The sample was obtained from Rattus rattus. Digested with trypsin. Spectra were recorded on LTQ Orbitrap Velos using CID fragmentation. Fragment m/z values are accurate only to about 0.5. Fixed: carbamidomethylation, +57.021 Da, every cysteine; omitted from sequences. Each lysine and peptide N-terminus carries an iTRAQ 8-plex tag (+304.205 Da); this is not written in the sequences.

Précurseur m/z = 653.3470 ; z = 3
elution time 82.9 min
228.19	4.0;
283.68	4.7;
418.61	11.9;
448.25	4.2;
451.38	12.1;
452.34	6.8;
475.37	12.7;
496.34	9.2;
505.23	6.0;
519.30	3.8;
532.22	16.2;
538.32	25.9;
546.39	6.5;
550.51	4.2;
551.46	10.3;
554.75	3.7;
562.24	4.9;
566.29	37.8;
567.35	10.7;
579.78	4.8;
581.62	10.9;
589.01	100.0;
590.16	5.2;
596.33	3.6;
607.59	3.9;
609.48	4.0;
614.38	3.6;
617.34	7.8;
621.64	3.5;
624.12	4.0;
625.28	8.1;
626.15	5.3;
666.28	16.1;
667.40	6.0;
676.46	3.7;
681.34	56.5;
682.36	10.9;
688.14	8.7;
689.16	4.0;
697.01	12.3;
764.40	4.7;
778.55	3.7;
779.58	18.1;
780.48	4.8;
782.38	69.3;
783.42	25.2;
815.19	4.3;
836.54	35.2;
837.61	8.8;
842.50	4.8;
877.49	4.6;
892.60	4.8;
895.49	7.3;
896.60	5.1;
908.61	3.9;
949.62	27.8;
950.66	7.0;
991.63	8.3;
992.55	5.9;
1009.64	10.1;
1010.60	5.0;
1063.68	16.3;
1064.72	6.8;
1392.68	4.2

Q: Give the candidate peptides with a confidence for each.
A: FVDIGINLTDPM(+15.99)FR, near certain, 99%

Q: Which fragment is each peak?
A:
589.01: b8++
782.38: y6
681.34: y5
566.29: y4
836.54: b5
949.62: b6
783.42: y6 M+1
779.58: b4
1063.68: b7
532.22: b7++
666.28: b3
475.37: b6++
697.01: b10++
682.36: y5 M+1
567.35: y4 M+1
551.46: b2
1009.64: y8
496.34: y8-H2O++
837.61: b5 M+1
688.14: b10-H2O++
895.49: y7
950.66: b6 M+1
1064.72: b7 M+1
505.23: y8++
667.40: b3 M+1
896.60: y7 M+1
1010.60: y8 M+1
892.60: b13++
780.48: b4 M+1
283.68: y4++
764.40: y6-H2O
877.49: y7-H2O
448.25: y7++
1392.68: b10

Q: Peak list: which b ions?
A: b2, b3, b4, b5, b6, b7, b8, b10 and b13.

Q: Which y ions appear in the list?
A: y4, y5, y6, y7 and y8.